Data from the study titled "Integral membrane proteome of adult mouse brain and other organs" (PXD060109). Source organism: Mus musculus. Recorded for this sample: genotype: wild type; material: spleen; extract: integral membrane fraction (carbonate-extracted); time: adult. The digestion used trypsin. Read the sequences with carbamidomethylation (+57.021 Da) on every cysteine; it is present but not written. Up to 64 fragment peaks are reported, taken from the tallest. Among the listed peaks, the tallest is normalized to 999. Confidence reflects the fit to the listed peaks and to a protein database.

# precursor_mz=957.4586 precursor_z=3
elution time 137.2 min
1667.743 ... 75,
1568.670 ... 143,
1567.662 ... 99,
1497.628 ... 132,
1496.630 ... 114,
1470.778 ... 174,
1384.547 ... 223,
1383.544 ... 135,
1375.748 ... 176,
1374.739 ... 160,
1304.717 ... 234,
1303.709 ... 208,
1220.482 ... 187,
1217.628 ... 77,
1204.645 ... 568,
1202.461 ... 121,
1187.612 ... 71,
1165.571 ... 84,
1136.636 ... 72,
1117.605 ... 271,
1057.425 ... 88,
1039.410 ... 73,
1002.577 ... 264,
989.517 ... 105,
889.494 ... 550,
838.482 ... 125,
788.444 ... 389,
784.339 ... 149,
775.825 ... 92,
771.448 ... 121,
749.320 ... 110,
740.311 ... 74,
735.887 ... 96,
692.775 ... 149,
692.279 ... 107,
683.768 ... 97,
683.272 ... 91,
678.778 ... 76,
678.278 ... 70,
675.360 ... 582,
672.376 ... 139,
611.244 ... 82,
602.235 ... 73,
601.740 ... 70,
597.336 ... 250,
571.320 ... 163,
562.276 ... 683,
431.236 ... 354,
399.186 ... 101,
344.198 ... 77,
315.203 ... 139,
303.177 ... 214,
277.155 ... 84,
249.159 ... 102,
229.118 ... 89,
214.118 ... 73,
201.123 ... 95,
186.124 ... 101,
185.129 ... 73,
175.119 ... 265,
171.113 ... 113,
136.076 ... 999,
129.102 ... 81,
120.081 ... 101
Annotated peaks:
* 136.076 = imm(Y)
* 171.113 = internal GL
* 175.119 = y1
* 185.129 = internal LA
* 201.123 = internal LS
* 229.118 = internal DL
* 249.159 = internal YL-CO
* 277.155 = internal YL
* 303.177 = y2
* 431.236 = y3
* 562.276 = y4
* 601.740 = b12-H2O^2
* 602.235 = b12-NH3^2
* 675.360 = y5
* 683.272 = b13-H2O^2
* 683.768 = b13-NH3^2
* 692.279 = b13^2
* 692.775 = b13^2 M+1
* 740.311 = b14-NH3^2
* 775.825 = b15-NH3^2
* 784.339 = b15^2
* 788.444 = y6
* 889.494 = y7
* 1002.577 = y8
* 1039.410 = b11-H2O
* 1057.425 = b11
* 1117.605 = y9
* 1187.612 = y10-NH3
* 1202.461 = b12-H2O
* 1204.645 = y10
* 1220.482 = b12
* 1303.709 = y11
* 1304.717 = y11 M+1
* 1374.739 = y12
* 1375.748 = y12 M+1
* 1383.544 = b13
* 1384.547 = b13 M+1
* 1496.630 = b14
* 1497.628 = b14 M+1
* 1567.662 = b15
* 1568.670 = b15 M+1
Peptide: GDSGLSHSDNSYYLAVSDLTLLMQQR
Conf.: confident, 99%
Close rivals: nothing close
Formula: C122H192N34O44S; Mass error: -0.4 ppm; Bond coverage: 15 of 25; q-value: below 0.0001; Neutral mass: 2869.354 Da; Order not fixed by the main ion series: G1-S11